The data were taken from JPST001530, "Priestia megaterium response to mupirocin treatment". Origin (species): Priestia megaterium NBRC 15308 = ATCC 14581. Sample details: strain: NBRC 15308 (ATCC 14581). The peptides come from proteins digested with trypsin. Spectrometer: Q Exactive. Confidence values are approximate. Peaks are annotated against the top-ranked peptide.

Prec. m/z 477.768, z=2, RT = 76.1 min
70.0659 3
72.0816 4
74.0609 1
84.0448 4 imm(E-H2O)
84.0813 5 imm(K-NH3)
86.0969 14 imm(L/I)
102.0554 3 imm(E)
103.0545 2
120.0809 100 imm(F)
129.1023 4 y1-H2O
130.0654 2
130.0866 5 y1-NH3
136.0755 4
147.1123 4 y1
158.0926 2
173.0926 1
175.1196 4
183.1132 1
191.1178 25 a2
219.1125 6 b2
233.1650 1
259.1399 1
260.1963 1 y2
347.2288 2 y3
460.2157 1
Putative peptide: FAEFLSLK
Probability correct: 0.90
Competing matches: none
Modified residues: none; Matched intensity: 86%; Backbone bonds with an ion: 4 of 7; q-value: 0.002; From protein: Nuclease SbcCD subunit C (BG04_2934, A0A0B6ALL3); Location: 155-162